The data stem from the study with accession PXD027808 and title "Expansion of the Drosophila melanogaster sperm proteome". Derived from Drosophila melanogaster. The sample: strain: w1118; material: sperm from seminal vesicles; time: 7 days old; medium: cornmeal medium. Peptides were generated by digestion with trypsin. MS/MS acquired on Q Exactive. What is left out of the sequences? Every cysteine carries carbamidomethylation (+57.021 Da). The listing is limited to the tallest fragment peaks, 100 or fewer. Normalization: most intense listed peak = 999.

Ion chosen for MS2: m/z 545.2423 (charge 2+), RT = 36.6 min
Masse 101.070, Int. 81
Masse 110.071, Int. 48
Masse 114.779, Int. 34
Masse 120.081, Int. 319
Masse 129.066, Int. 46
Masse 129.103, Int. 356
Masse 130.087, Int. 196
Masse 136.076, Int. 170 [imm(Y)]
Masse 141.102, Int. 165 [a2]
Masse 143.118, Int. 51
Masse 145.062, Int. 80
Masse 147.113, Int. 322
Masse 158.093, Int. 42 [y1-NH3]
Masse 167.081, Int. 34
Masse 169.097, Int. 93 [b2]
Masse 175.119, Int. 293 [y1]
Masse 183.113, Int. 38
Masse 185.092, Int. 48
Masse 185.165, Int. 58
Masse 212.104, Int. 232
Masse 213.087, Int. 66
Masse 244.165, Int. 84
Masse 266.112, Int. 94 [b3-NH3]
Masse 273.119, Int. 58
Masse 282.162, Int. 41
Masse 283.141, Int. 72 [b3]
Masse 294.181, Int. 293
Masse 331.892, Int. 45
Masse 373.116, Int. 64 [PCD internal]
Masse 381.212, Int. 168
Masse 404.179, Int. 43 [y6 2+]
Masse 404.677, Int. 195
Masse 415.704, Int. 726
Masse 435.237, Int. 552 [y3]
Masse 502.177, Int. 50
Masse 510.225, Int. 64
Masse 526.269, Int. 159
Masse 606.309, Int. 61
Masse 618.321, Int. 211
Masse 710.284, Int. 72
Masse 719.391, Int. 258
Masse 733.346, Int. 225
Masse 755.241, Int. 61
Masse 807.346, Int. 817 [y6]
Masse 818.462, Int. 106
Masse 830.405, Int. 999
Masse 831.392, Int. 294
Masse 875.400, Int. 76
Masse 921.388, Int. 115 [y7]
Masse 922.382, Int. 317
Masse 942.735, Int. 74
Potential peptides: {"APNPCDPYR": "secure, 99%"}
Calculated monoisotopic mass: 1088.4709 Da; Mass error: -0.8 ppm; Backbone bonds with an ion: 4 of 8; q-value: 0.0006; Protein match: GH11706p (Dmel\CG14355, Q9VFM5); Order taken from the database: A1-P2, P4-D6, P7-Y8